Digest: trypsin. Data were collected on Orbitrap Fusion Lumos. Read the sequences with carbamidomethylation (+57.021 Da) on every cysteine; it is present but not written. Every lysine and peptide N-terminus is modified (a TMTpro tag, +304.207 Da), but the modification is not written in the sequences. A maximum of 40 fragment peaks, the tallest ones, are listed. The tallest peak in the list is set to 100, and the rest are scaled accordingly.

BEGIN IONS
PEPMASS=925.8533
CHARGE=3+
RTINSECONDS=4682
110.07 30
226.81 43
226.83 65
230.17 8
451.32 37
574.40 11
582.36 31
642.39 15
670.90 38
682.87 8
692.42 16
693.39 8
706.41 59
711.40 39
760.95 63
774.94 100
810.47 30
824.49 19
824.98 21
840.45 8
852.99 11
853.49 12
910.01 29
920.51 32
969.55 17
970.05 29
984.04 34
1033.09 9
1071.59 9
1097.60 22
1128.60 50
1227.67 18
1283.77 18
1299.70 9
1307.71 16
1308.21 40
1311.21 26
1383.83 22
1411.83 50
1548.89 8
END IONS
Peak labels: 774.94 (b12^2+), 706.41 (b11^2+), 1411.83 (b11), 1128.60 (y7), 711.40 (y3), 670.90 (b10^2+), 451.32 (y1), 582.36 (y2), 810.47 (y4), 110.07 (H immonium), 910.01 (b15^2+), 1383.83 (a11), 1097.60 (b18^2+), 824.49 (b13^2+), 1283.77 (b9), 1227.67 (y8), 642.39 (b9^2+), 853.49 (b14^2+ 13C), 574.40 (b2), 852.99 (b14^2+), 1033.09 (b17^2+), 1071.59 (y6), 693.39 (y3-18), 682.87 (y9^2+), 1548.89 (b12)
Suggested sequence: LRPGAELLEGAHVGNFVEMK [99%]
Modifications: only the fixed ones
Chemical formula: C112[13C]14H205N29[15N]4O34S
Intensity explained: 62%
Backbone bonds with an ion: 12 of 19
Measured neutral mass: 2774.538 Da